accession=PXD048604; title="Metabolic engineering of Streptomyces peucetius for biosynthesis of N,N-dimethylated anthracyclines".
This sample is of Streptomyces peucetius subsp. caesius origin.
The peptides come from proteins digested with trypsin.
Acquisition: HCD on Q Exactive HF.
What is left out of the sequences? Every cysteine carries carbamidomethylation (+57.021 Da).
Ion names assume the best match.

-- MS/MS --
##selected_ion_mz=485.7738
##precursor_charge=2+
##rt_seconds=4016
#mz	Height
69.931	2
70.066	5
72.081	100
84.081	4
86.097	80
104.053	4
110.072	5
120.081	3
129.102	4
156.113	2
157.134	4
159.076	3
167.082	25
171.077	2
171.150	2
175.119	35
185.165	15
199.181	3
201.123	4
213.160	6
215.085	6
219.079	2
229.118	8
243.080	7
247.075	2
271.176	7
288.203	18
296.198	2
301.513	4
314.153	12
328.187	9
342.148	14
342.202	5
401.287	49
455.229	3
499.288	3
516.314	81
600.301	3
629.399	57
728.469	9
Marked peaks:
175.119 y1
288.203 y2
401.287 y3
516.314 y4
629.399 y5
728.469 y6
243.080 b2
342.148 b3
455.229 b4
271.176 y2-NH3
499.288 y4-NH3
215.085 a2
314.153 a3
185.165 int. VL-CO
201.123 int. LD-CO
213.160 int. VL
229.118 int. LD
328.187 int. VLD
342.202 int. LDL
72.081 immonium V
86.097 immonium L/I
104.053 immonium M
Candidate: (-17.03)-QMVLDLLR (prob. 99%)
Elemental formula: C43H75N11O12S | Error: +1.3 ppm | Intensity explained: 87% | Bonds covered: 6 of 7 | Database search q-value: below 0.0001 | Taxon: Streptomyces peucetius